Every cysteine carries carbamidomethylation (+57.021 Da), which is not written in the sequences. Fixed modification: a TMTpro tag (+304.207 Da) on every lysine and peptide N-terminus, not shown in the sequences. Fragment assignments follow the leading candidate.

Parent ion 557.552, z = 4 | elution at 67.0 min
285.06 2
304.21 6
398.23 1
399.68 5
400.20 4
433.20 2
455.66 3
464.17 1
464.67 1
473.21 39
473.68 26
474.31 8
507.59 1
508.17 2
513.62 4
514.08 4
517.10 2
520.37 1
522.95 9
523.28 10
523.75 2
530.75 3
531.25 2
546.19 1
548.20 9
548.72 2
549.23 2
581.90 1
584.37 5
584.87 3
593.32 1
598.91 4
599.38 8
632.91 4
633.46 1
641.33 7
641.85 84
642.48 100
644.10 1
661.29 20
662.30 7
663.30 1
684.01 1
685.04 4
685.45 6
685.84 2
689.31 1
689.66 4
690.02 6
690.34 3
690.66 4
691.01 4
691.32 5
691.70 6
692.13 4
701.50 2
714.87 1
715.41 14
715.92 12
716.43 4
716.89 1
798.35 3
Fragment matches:
y2 304.21
y3 433.20
y4 548.20
y5 661.29
y6 798.35
y6^2 399.68
y7^2 473.21
y8^2 530.75
b6^2 641.85
b7^2 715.41
b8^3 523.28
b10^3 599.38
y5 isotope 662.30
Best match: KTSLEDFHLDEER
Confidence: near certain, 99%
Close rivals: none
Calculated mass: 2226.1778 Da
Intensity explained: 43%
Cleavages seen: 7 of 12
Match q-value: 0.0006
Neutral mass: 2226.179 Da
Order taken from the database: K1-E5, E12-R13

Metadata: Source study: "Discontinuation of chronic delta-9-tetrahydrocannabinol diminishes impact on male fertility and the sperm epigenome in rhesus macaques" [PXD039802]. Sample source (organism): Macaca mulatta. Conditions of this sample: run type: fraction series; material: seminal fluid; mixed conditions: pre-THC, moderate THC, heavy THC and post-discontinuation samples plus pooled reference. The enzyme used for digestion was trypsin. For these measurements the instrument was Orbitrap Fusion. The fragment scans are low resolution (about ±0.5 m/z).